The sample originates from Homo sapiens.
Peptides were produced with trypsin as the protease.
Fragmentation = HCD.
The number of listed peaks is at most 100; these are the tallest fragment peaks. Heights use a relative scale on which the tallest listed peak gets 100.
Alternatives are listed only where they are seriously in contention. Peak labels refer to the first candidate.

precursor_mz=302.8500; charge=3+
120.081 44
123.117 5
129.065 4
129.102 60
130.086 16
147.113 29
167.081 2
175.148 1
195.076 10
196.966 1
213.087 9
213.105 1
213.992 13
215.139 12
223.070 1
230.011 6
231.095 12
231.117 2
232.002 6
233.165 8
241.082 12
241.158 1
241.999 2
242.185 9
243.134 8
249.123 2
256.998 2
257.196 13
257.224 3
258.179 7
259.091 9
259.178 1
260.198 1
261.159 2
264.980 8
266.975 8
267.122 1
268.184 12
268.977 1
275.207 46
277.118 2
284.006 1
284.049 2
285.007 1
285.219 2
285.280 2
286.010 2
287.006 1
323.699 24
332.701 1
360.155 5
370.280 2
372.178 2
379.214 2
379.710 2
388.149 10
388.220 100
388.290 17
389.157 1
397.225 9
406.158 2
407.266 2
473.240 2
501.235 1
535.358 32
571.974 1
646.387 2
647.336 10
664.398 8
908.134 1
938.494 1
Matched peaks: imm(F) at 120.081, y1-18 at 129.102, y1-17 at 130.086, y1 at 147.113, a2 at 215.139, int EE-28 at 231.095, int FI-28 at 233.165, int EE-18 at 241.082, int IK at 242.185, b2 at 243.134, int EF-28 at 249.123, y2-18 at 257.196, y2-17 at 258.179, int EE at 259.091, int FI at 261.159, y4^2 at 268.184, y2 at 275.207, int EF at 277.118, y5-18^2 at 323.699, y5^2 at 332.701, y3-18 at 370.280, b3 at 372.178, int EEF-18 at 388.149, y6-18^2 at 388.220, y3 at 388.290, y6^2 at 397.225, int EEF at 406.158, b4-18 at 501.235, y4 at 535.358, y5-18 at 646.387, y5 at 664.398
Possible peptides: {"LEEFIKK": "highly likely"}
Molecular formula: C43H71N9O12
Theoretical neutral mass: 905.5222 Da
Intensity explained: 80%
Bonds covered: 6 of 6
From protein: Vacuolar protein sorting-associated protein 11 homolog (VPS11, Q9H270)
Location: 470-476
Taxon: Homo sapiens
Neutral mass: 905.528 Da